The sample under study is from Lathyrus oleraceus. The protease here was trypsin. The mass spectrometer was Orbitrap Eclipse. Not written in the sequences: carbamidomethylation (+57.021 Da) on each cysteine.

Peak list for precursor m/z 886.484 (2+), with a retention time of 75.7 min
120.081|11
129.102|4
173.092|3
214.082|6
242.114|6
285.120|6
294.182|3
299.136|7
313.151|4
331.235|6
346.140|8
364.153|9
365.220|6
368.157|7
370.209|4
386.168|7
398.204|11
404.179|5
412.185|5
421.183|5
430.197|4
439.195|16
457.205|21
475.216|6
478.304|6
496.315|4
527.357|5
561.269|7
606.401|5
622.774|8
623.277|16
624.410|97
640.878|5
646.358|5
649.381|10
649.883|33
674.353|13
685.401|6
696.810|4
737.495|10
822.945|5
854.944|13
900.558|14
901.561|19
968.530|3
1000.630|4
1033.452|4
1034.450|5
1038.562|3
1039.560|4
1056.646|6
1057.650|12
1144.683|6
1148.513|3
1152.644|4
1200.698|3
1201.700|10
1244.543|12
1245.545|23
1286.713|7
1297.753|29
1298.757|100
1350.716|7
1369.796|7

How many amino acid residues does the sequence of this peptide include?
19 residues.

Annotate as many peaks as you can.
- y6+, 624.410
- y13+, 1297.753
- b6-H2O+, 457.205
- y8+, 900.558
- int. PGSGV, 398.204
- y7+, 737.495
- y13++, 649.381
- b5-H2O+, 386.168
- int. PGSGVY, 561.269
- b4-H2O+, 299.136
- int. PPVAL, 478.304
- b6+, 475.216
- y10+, 1056.646
- b3-H2O+, 242.114
- int. PPVA, 365.220
- y3+, 331.235
- y5+, 527.357
- b5+, 404.179
- int. GSAP, 313.151
- y1-H2O+, 129.102
- y12+, 1200.698
- int. PPV, 294.182
- b2+, 173.092

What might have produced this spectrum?
ATSGSAPGSGVYLPPVALK
Estimated probability: 99%
Other possibilities: nothing close

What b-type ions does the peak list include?
b2, b5 and b6.

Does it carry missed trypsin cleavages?
It has none.

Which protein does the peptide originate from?
Uncharacterized protein (KIW84_066423, A0A9D5AB61, Pisum sativum), residues 89 to 107.

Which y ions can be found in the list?
y3, y5, y6, y7, y8, y10, y12 and y13.